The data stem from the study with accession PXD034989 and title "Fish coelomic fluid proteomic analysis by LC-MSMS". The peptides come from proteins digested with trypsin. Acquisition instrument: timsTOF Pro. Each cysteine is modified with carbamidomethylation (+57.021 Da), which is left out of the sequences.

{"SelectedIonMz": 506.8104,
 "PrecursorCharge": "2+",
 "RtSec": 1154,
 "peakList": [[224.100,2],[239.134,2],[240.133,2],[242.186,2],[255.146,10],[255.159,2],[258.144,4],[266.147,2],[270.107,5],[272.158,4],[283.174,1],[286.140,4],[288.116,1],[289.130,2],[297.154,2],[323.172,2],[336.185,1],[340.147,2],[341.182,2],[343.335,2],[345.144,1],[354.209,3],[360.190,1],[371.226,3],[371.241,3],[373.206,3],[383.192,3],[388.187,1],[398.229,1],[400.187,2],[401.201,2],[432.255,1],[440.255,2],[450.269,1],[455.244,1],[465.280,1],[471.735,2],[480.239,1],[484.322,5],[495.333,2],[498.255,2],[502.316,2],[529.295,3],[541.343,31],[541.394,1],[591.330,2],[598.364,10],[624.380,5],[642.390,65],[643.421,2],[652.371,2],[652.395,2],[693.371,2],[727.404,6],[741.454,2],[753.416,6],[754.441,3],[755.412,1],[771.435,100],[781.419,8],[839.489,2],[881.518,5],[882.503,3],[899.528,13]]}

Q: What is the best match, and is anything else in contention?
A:
* LKETGLVPR (0.99)

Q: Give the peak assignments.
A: {"771.435": "y7", "642.390": "b6", "541.343": "y5", "899.528": "y8", "255.146": "y2-NH3", "753.416": "y7-H2O", "624.380": "b6-H2O", "881.518": "y8-H2O", "484.322": "y4", "270.107": "int ETG-H2O", "258.144": "int KE", "272.158": "int TGL", "354.209": "b3-NH3", "529.295": "b5", "371.241": "y3", "882.503": "y8-NH3", "371.226": "b3", "401.201": "int ETGL", "741.454": "b7", "240.133": "int KE-H2O", "242.186": "b2", "450.269": "y8 2+", "288.116": "int ETG", "455.244": "b4-NH3"}

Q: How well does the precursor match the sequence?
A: -1.4 ppm, based on a calculated m/z of 506.8111.

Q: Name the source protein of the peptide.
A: EGF-like domain-containing protein (A0A8C7LTB3, Oncorhynchus mykiss), residues 958 to 966 (not unique: other genes encoding it, 5).